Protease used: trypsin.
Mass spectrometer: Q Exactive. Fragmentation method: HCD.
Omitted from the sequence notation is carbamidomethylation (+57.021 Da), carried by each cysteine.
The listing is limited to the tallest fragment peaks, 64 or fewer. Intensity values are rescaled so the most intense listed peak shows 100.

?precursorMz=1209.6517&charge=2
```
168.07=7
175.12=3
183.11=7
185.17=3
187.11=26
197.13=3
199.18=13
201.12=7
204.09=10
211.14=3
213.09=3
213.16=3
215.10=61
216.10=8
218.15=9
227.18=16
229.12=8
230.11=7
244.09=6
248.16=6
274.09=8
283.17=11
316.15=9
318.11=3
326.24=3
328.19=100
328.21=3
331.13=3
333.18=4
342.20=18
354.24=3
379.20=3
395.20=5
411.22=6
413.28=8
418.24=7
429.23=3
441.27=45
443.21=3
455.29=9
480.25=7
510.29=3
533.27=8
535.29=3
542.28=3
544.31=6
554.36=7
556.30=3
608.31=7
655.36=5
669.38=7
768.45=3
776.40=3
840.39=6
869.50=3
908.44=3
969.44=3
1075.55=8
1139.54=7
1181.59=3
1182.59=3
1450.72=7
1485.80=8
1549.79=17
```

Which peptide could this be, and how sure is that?
  DVLLLDVTPLSLGIETMGGVM(ox)TK (0.85)
  DVLLLDVTPLSLGIETM(ox)GGVMTK (0.10)

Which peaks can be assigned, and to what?
183.11 int VT-H2O
185.17 int VL-CO
187.11 a2
199.18 int LL-CO
201.12 int VT
211.14 int PL
213.16 int VL
215.10 b2
227.18 int LL
229.12 int LD
248.16 y2
316.15 int DVT
326.24 int VLL
328.19 b3
342.20 int LLD
395.20 y3
413.28 a4
429.23 int LDVT
441.27 b4
455.29 int LLLD
544.31 y6-CH4SO
554.36 b5
608.31 y6
669.38 b6
768.45 b7
776.40 y8-CH4SO
840.39 y8
869.50 b8
969.44 y9
1075.55 y11-CH4SO
1139.54 y11
1485.80 y15-CH4SO
1549.79 y15

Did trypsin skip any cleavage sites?
Zero missed sites.

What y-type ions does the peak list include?
y2, y3, y6, y8, y9, y11 and y15.

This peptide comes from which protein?
Chaperone protein DnaK (dnaK, A0AAW4BBY5), residues 387 to 409.

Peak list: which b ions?
b2, b3, b4, b5, b6, b7 and b8.